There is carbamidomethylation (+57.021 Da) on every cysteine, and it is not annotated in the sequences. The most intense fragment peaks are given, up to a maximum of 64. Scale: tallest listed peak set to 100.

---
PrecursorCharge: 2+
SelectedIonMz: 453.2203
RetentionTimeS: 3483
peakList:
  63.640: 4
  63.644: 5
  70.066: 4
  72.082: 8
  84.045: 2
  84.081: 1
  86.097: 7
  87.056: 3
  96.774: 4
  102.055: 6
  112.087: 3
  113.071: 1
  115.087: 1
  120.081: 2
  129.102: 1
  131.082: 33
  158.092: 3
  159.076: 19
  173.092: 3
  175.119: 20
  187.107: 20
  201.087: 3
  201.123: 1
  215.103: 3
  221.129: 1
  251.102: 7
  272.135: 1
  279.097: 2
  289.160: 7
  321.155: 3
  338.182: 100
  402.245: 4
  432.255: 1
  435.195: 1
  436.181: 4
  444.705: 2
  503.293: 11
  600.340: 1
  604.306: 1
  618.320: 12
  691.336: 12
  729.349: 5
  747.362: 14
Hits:
#1 SAEN[+0.9840]TLNR - 0.99
Modified residues: deamidation on N4
Calculated mass: 904.4250 Da
Intensity explained: 44%
Neutral mass: 904.426 Da
Marked peaks: 131.082: a2 | 175.119: y1 | 159.076: b2 | 747.362: y6 | 618.320: y5 | 503.293: y4 | 86.097: Imm-L/I | 289.160: y2 | 102.055: Imm-E | 729.349: y6-18 | 402.245: y3 | 112.087: Imm-R-17 | 87.056: Imm-N | 158.092: y1-17 | 444.705: parent-17^2 | 84.045: Imm-E-18 | 272.135: y2-17

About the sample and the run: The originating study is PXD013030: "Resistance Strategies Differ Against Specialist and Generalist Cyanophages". Protease: trypsin. Recorded with HCD fragmentation (instrument: Q Exactive).